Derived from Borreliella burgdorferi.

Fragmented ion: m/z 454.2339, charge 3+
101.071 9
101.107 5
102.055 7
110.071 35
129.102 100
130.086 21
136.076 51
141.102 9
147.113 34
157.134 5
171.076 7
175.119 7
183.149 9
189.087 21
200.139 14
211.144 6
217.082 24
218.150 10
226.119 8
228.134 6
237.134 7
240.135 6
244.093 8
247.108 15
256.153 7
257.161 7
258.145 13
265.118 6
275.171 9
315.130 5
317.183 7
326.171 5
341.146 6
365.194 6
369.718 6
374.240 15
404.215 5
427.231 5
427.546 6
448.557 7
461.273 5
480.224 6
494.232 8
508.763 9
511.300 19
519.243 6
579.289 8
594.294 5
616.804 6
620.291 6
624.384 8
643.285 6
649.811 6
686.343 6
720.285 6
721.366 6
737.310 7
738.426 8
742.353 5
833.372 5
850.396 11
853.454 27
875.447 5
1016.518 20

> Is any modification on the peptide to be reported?
Yes, modified as follows: deamidation on N5.

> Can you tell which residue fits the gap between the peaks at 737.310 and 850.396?
Subtraction gives 113.086, which matches the residue mass of leucine or isoleucine (L/I) (113.084).

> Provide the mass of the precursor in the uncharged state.
Subtract 1.00728 from the m/z and multiply the result by 3: 1359.680 Da.

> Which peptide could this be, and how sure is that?
KSEYN(+0.98)NLHVQK
Confidence: highly likely
Runners-up: none in contention

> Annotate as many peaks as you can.
101.071: Imm-Q
101.107: a1
102.055: Imm-E
110.071: Imm-H
129.102: y1-H2O
130.086: y1-NH3
136.076: Imm-Y
147.113: y1
189.087: int. SE-CO
200.139: int. NL-CO
217.082: int. SE
228.134: int. NL
237.134: int. HV
256.153: y4++
257.161: y2-H2O
258.145: y2-NH3
275.171: y2
317.183: a3
365.194: int. NLH
369.718: y6++
374.240: y3
427.231: y7++
448.557: precursor-NH3+++
480.224: int. N(+0.98)NLH
494.232: b8++
508.763: y8++
511.300: y4
616.804: y10++
624.384: y5
720.285: b6-NH3
737.310: b6
738.426: y6
833.372: b7-NH3
850.396: b7
853.454: y7
1016.518: y8

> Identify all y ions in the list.
y1, y2, y3, y4, y5, y6, y7, y8 and y10.